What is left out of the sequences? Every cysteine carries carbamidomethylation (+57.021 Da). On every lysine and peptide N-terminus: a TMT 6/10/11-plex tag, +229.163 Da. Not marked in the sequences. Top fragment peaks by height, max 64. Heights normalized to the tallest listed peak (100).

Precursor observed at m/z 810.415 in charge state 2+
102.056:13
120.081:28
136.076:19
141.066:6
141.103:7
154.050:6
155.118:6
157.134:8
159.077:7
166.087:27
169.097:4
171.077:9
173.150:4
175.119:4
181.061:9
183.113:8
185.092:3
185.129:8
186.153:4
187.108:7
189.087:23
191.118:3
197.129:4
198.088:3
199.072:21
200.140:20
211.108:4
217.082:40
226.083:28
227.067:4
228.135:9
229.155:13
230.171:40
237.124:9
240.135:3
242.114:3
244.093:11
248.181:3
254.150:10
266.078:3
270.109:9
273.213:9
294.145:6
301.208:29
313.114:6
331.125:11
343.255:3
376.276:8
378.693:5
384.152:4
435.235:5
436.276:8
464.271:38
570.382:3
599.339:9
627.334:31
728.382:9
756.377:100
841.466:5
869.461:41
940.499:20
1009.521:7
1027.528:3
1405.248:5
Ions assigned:
mz,ion
166.087,y1
237.124,y2
301.208,b1
464.271,b2
627.334,b3
756.377,b4
869.461,b5
940.499,b6
1027.528,b7
1009.521,b7-H2O
273.213,a1
436.276,a2
599.339,a3
728.382,a4
841.466,a5
141.066,int. AS-H2O
157.134,int. LA-CO
159.077,int. AS
185.129,int. LA
189.087,int. SE-CO
199.072,int. SE-H2O
200.140,int. NI-CO
217.082,int. SE
226.083,int. EN-H2O
228.135,int. NI
244.093,int. EN
313.114,int. SEN-H2O
331.125,int. SEN
102.056,immonium E
120.081,immonium F
136.076,immonium Y
230.171,whole tag
Proposed sequence: AYYELASENIAF
Conf.: 0.99
PTMs: only the fixed ones
Elemental formula: C73[13C]4H111N14[15N]O23
Calculated mass: 1618.8082 Da
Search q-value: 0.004
Peptide ends: one end was not made by the enzyme

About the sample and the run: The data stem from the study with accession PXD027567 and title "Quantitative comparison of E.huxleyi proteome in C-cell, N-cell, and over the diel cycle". The sample under study is from Emiliania huxleyi. Digest: trypsin. Which instrument and fragmentation? Q Exactive HF and HCD.